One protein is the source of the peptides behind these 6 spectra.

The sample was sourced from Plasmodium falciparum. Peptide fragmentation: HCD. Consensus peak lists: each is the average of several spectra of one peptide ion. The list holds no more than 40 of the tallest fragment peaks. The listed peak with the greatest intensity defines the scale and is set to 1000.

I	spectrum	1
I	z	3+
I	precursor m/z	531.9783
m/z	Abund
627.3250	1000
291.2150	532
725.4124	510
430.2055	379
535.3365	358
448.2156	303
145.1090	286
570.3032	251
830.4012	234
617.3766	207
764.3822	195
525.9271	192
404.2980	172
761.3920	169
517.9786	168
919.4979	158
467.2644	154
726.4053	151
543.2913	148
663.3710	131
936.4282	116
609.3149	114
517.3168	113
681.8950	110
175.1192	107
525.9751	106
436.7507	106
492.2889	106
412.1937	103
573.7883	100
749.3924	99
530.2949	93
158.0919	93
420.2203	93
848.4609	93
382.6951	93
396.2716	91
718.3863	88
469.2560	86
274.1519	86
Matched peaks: {"y1 +K[+144.1021]": 291.22, "y3 +PF": 535.34, "y7²⁺": 517.32, "y9²⁺ +SL": 617.38, "y10²⁺ +E": 681.90, "b3 +[+144.1021]-SES": 448.22, "b8²⁺": 530.29, "b3-H2O": 430.21, "b4-H2O": 543.29, "a3": 420.22, "prec-H2O³⁺": 525.98, "whole tag": 145.11}
Sequence: [+144.1021]-SESLLQTRPFK[+144.1021], probability 99%

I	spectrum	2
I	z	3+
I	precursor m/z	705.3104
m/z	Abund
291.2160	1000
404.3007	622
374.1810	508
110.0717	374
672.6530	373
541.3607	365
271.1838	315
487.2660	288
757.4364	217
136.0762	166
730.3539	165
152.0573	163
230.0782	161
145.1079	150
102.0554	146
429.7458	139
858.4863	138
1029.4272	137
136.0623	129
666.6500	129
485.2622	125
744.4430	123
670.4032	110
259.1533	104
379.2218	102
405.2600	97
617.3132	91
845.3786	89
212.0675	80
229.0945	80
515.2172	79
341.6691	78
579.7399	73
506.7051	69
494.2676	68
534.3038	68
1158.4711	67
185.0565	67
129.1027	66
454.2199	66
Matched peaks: {"y1 +K[+144.1021]": 291.22, "y2 +I": 404.30, "y3 +H": 541.36, "y3²⁺": 271.18, "y4 +E": 670.40, "y5 +S": 757.44, "y5²⁺": 379.22, "y6 +T": 858.49, "y6²⁺": 429.75, "y7²⁺ +E": 494.27, "b1 +[+144.1021]-N": 259.15, "b2 +D": 374.18, "b3 +I": 487.27, "b5 +EN": 730.35, "b6 +D": 845.38, "y7-H2O²⁺": 485.26, "b8-H3PO4": 1029.43, "b9-H3PO4": 1158.47, "prec-H3PO4³⁺": 672.65, "internal ND": 230.08, "imm E": 102.06, "imm H": 110.07, "whole tag": 145.11}
Sequence: [+144.1021]-NDIENDS[+79.9663]DETSEHIK[+144.1021], probability 99%

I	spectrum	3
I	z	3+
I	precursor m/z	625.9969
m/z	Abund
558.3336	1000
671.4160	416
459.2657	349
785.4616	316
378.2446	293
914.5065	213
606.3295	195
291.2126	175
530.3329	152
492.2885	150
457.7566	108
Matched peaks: {"y1 +K[+144.1021]": 291.21, "y2 +S": 378.24, "y3 +N": 492.29, "y4 +N": 606.33, "b3 +[+144.1021]-SLN": 459.27, "b4 +V": 558.33, "b5 +L": 671.42, "b6 +N": 785.46, "b7 +E": 914.51, "a4": 530.33}
Sequence: [+144.1021]-SLNVLNEQNNNNSK[+144.1021], probability 99%

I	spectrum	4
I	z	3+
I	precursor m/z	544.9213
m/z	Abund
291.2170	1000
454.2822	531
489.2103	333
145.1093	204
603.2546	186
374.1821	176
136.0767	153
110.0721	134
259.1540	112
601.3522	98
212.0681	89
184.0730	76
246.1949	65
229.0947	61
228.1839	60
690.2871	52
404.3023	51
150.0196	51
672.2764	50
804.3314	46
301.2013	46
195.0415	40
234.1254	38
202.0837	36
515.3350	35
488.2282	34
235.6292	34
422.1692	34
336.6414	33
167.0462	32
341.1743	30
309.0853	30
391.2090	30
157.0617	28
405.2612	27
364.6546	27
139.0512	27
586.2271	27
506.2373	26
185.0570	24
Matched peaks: {"y1 +K[+144.1021]": 291.22, "y2 +Y": 454.28, "y3 +F": 601.35, "b1 +[+144.1021]-N": 259.15, "b2 +D": 374.18, "b3 +D": 489.21, "b4 +N": 603.25, "b5 +S": 690.29, "b6 +N": 804.33, "b4-NH3": 586.23, "b5-H2O": 672.28, "internal NS-H2O": 184.07, "internal NS": 202.08, "internal NN": 229.09, "imm Y": 136.08, "whole tag": 145.11}
Sequence: [+144.1021]-NDDNSNNNFYK[+144.1021], probability 99%

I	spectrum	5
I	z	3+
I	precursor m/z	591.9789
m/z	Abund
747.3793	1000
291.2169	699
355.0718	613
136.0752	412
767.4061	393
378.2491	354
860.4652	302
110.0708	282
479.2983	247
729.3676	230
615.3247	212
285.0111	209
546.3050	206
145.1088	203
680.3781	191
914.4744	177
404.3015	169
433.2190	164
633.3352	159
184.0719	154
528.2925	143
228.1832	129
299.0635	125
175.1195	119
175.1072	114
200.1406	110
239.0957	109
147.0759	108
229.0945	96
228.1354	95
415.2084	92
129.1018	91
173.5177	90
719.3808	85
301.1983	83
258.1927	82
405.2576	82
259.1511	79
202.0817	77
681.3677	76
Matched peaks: {"y1 +K[+144.1021]": 291.22, "y2 +S": 378.25, "y3 +T": 479.30, "y5 +SN": 680.38, "y6 +S": 767.41, "y7 +F": 914.47, "b1 +[+144.1021]-N": 259.15, "b3 +SS": 433.22, "b4 +L": 546.31, "b5 +S": 633.34, "b6 +N": 747.38, "b7 +I": 860.47, "b3-H2O": 415.21, "b4-H2O": 528.29, "b5-H2O": 615.32, "b6-H2O": 729.37, "a6": 719.38, "internal SN-H2O": 184.07, "internal NI-CO": 200.14, "internal SN": 202.08, "internal NI": 228.14, "whole tag": 145.11}
Sequence: [+144.1021]-NSSLSNIFSSNTSK[+144.1021], probability 99%

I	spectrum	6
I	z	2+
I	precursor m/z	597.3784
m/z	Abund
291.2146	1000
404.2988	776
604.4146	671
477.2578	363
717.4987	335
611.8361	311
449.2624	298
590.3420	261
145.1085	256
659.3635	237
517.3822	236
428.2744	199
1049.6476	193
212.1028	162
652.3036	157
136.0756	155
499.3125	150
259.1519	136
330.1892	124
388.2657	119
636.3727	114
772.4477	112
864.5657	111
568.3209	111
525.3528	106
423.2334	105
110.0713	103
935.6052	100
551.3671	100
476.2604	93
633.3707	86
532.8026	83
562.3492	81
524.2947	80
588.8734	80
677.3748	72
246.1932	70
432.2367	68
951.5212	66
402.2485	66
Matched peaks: {"y1 +K[+144.1021]": 291.21, "y2 +L": 404.30, "y3 +I": 517.38, "y4 +S": 604.41, "y5 +L": 717.50, "y6 +F": 864.57, "y7 +A": 935.61, "b1 +[+144.1021]-N": 259.15, "b2 +A": 330.19, "b3 +F": 477.26, "b4 +L": 590.34, "b5 +S": 677.37, "b5-H2O": 659.36, "b6-H2O": 772.45, "a3": 449.26, "a4": 562.35, "whole tag": 145.11}
Sequence: [+144.1021]-NAFLSILK[+144.1021], probability 99%

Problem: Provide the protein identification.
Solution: Probable ATP-dependent helicase PF08_0048 (PF08_0048, C0H4W3).